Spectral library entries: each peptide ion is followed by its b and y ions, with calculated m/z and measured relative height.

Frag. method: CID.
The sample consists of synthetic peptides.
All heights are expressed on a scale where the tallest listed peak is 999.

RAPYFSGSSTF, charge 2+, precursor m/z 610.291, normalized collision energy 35
    527.751:999 b10++
    635.330:999 b5+
    953.448:799 b9+
    585.251:679 y6+
    866.416:639 b8+
    488.262:599 b4+
    1054.495:599 b10+
    267.134:440 y2+
    722.362:440 b6+
    732.320:440 y7+
    992.436:320 y9+
    433.711:280 b8++
    779.383:240 b7+
    498.219:200 y5+
    228.146:160 b2+
    318.169:160 b5++
    354.166:160 y3+
    390.195:80 b7++
    477.227:80 b9++
    441.198:40 y4+

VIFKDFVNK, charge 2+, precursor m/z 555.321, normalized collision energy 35
    449.245:999 y7++
    897.483:849 y7+
    622.320:340 y5+
    505.787:330 y8++
    750.414:280 y6+
    507.293:260 y4+
    213.160:150 b2+
    244.665:150 b4++
    603.350:150 b5+
    849.487:120 b7+
    261.156:100 y2+
    360.228:60 b3+
    963.530:60 b8+
    375.711:30 y6++
    254.150:20 y4++
    488.323:20 b4+
    1010.567:20 y8+

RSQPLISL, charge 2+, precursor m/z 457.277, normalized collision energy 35
    695.420:999 b6+
    219.134:569 y2+
    391.730:270 b7++
    782.452:130 b7+
    372.199:110 b3+
    582.336:100 b5+
    542.355:90 y5+
    332.218:70 y3+
    348.214:70 b6++
    132.102:20 y1+
    670.413:20 y6+

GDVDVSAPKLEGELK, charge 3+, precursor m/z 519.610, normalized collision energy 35
    643.354:999 y12++
    692.888:859 y13++
    536.306:589 y10++
    585.840:330 y11++
    486.219:130 b5+
    492.790:130 y9++
    272.124:60 b3+
    457.271:60 y8++
    173.056:40 b2+
    387.151:40 b4+
    573.251:30 b6+
    260.197:10 y2+
    649.317:10 b13++

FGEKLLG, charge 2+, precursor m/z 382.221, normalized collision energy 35
    344.705:999 b6++
    616.366:488 y6+
    559.345:441 y5+
    575.319:372 b5+
    688.403:372 b6+
    205.097:279 b2+
    189.123:139 y2+
    430.302:139 y4+
    462.235:93 b4+
    334.140:70 b3+

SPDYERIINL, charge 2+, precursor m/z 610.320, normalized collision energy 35
    974.494:999 b8+
    544.772:589 b9++
    861.410:300 b7+
    246.145:290 y2+
    757.457:230 y6+
    566.803:210 y9++
    920.520:150 y7+
    1035.547:150 y8+
    628.414:130 y5+
    487.751:120 b8++
    592.225:120 b5+
    300.119:110 b3+
    748.326:90 b6+
    359.229:80 y3+
    463.182:70 b4+
    431.209:50 b7++
    1088.537:50 b9+
    460.764:30 y7++
    185.092:20 b2+
    374.667:20 b6++
    472.313:20 y4+
    518.277:20 y8++

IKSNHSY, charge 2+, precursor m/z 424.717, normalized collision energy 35
    607.247:999 y5+
    334.180:283 b6++
    368.175:283 y6++
    406.172:253 y3+
    242.186:209 b2+
    269.113:209 y2+
    580.320:179 b5+
    182.081:119 y1+
    735.342:104 y6+
    667.352:75 b6+
    520.215:45 y4+
    290.664:30 b5++
    329.218:30 b3+
    443.261:15 b4+

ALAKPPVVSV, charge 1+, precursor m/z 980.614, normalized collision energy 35
    597.361:999 y6+
    776.503:220 b8+
    725.456:100 y7+
    677.434:50 b7+
    863.535:50 b9+
    796.493:40 y8+
    481.313:20 b5+
    500.308:20 y5+

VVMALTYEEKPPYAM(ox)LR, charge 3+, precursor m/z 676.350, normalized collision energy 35
    914.952:999 y15++
    849.432:460 y14++
    432.226:310 y7++
    757.371:280 y12++
    813.913:190 y13++
    706.848:160 y11++
    625.316:80 y10++
    1164.597:70 b10+
    496.273:60 y8++
    514.306:60 b5+
    863.444:60 y7+
    560.795:50 y9++
    615.353:40 b6+
    766.392:40 y6+
    964.486:40 y16++
    1036.502:40 b9+
    330.185:30 b3+
    401.222:30 b4+
    631.328:30 b11++
    199.144:20 b2+
    582.802:20 b10++
    778.417:20 b7+
    907.459:20 b8+
    383.699:10 y6++
    506.276:10 y4+

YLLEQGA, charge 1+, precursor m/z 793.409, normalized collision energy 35
    647.340:999 b5+
    704.361:380 b6+
    519.281:350 b4+
    517.262:320 y5+
    630.346:140 y6+
    275.135:130 y3+
    390.239:110 b3+
    277.155:100 b2+
    404.178:100 y4+